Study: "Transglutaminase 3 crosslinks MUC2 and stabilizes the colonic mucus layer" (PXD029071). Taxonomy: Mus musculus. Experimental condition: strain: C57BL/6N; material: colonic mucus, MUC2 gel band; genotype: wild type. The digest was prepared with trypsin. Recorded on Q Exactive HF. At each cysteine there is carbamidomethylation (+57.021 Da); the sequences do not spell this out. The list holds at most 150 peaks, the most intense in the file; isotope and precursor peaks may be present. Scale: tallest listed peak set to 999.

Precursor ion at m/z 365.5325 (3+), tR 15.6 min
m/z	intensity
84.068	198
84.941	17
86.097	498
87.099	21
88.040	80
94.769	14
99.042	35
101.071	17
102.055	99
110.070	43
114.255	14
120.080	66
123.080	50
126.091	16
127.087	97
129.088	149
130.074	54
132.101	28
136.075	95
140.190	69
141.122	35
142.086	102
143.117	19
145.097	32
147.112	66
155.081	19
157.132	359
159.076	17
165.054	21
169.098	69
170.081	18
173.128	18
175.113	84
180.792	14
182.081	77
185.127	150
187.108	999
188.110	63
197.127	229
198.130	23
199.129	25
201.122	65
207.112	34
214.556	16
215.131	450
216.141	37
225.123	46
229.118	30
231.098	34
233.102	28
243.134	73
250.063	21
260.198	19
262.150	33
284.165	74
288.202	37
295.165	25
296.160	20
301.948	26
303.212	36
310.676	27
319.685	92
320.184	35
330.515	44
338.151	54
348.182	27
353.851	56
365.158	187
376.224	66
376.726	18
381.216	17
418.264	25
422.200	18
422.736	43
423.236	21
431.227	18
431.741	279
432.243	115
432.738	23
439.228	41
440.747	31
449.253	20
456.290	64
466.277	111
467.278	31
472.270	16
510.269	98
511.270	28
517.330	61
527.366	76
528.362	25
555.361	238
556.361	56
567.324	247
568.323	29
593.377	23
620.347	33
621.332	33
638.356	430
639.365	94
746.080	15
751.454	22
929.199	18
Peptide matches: {"DVEIATYRK": 0.99}
Modifications: none
Intensity explained: 53%
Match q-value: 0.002
Order not fixed by the main ion series: D1-V2
Marked peaks:
| m/z | ion |
|---|---|
| 86.097 | immonium L/I |
| 87.099 | immonium L/I M+1 |
| 88.040 | a1 |
| 102.055 | immonium E |
| 136.075 | immonium Y |
| 147.112 | y1 |
| 157.132 | int(IA-CO) |
| 185.127 | int(IA) |
| 187.108 | a2 |
| 188.110 | a2 M+1 |
| 201.122 | int(VE-CO) |
| 225.123 | int(EI-H2O) |
| 229.118 | int(VE) |
| 243.134 | int(EI) |
| 284.165 | y4^2 |
| 303.212 | y2 |
| 310.676 | y5-H2O^2 |
| 319.685 | y5^2 |
| 320.184 | y5^2 M+1 |
| 376.224 | y6^2 |
| 376.726 | y6^2 M+1 |
| 431.741 | y7-H2O^2 |
| 432.243 | y7-H2O^2 M+1 |
| 440.747 | y7^2 |
| 449.253 | y3-NH3 |
| 466.277 | y3 |
| 467.278 | y3 M+1 |
| 567.324 | y4 |
| 568.323 | y4 M+1 |
| 620.347 | y5-H2O |
| 621.332 | y5-NH3 |
| 638.356 | y5 |
| 751.454 | y6 |